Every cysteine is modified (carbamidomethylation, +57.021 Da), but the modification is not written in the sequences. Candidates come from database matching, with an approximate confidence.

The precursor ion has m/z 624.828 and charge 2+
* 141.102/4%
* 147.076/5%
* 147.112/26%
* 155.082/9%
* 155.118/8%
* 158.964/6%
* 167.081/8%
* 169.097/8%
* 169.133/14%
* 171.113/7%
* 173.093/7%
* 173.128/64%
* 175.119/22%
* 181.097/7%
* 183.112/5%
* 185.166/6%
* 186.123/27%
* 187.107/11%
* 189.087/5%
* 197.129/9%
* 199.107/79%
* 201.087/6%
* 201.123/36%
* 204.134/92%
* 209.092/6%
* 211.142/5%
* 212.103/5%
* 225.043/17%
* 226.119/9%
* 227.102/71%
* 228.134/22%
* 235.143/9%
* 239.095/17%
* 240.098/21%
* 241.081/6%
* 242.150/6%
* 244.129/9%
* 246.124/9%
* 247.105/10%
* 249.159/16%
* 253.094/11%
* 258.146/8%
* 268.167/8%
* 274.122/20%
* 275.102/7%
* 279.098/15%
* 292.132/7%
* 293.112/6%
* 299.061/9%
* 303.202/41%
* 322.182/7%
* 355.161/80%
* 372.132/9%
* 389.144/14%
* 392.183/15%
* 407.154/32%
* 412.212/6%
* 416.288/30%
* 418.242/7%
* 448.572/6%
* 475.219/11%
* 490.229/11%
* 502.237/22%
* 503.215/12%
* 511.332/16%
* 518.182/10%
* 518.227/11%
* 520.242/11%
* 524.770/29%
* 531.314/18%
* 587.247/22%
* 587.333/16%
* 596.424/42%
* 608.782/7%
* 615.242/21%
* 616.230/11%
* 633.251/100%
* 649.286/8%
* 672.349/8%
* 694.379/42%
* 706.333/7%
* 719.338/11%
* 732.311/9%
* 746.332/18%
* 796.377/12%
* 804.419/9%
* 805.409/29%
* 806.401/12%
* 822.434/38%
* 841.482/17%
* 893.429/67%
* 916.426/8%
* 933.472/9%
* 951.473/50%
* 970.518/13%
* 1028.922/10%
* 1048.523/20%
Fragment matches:
  147.112 y1
  173.128 a2
  183.112 b2-H2O
  186.123 y2-H2O
  187.107 y2-NH3
  201.123 b2
  204.134 y2
  303.202 y3
  355.161 int PEQ
  392.183 int YDI
  407.154 int QYD
  416.288 y4
  518.227 int PEQY
  520.242 int QYDI
  524.770 y9²⁺
  531.314 y5
  633.251 int PEQYD
  694.379 y6
  746.332 int PEQYDI
  804.419 y7-H2O
  805.409 y7-NH3
  822.434 y7
  933.472 y8-H2O
  951.473 y8
  1048.523 y9
Top hit: VTPEQYDIVGK - very high
Calculated mass: 1247.6398 Da
Explained intensity: 46%
Backbone bonds with an ion: 9 of 10
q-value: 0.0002
Organism: Madurella mycetomatis
Cleavage: one end was not made by the enzyme

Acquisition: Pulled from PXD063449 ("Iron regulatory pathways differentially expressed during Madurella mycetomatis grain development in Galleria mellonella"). The biological material was derived from Madurella mycetomatis. Enzymatic digestion was performed using trypsin. MS2 spectra: HCD, acquired on Q Exactive.